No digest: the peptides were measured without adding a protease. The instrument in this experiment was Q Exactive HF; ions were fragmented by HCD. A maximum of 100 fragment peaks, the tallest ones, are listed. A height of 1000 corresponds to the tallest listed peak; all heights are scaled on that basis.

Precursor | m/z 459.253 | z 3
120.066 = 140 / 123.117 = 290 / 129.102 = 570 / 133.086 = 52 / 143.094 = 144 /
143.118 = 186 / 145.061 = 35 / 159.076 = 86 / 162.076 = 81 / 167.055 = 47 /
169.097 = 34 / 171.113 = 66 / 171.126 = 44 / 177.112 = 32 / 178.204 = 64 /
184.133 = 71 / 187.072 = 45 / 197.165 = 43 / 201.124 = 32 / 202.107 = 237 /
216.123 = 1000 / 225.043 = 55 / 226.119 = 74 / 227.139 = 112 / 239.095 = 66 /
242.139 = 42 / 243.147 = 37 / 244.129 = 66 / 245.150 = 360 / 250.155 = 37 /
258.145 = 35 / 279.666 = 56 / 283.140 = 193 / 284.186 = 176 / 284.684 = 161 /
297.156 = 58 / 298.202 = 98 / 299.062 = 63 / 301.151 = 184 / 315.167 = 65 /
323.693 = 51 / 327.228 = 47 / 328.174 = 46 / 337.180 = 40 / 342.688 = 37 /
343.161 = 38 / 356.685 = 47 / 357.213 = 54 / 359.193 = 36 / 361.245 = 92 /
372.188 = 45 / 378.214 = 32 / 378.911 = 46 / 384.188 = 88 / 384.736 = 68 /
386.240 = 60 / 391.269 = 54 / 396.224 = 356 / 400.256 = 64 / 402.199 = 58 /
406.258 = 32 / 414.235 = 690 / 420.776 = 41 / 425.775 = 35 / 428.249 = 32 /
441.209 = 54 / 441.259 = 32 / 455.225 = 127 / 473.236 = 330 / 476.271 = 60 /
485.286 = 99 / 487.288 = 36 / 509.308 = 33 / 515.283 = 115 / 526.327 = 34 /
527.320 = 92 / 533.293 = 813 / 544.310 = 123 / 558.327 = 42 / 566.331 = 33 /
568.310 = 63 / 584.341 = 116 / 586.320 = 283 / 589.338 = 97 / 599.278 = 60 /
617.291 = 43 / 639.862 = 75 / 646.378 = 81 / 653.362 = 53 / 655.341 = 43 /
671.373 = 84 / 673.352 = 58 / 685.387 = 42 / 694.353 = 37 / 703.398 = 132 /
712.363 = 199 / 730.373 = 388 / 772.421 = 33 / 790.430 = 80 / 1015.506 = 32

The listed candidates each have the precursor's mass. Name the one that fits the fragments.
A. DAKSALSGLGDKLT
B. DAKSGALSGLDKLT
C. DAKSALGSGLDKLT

Pick A, DAKSALSGLGDKLT.

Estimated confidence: very high, 99%
Assigned peaks: 120.07 [y1], 159.08 [a2], 187.07 [b2], 258.15 [y5-H2O^2+], 297.16 [b3-H2O], 301.15 [GDK internal], 315.17 [b3], 323.69 [y6^2+], 328.17 [b7-H2O^2+], 337.18 [b7^2+], 343.16 [GLGD internal], 356.69 [b8-H2O^2+], 357.21 [DKL internal], 359.19 [SALS internal], 361.25 [y3], 384.19 [b4-H2O], 400.26 [KSAL internal], 402.20 [b4], 414.24 [LGDK internal], 455.23 [b5-H2O], 473.24 [b5], 476.27 [y4], 515.28 [y5-H2O], 533.29 [y5], 558.33 [a6], 568.31 [b6-H2O], 586.32 [b6], 646.38 [y6], 655.34 [b7-H2O], 673.35 [b7], 685.39 [y7-H2O], 703.40 [y7], 712.36 [b8-H2O], 730.37 [b8], 772.42 [y8-H2O], 790.43 [y8], 1015.51 [b11]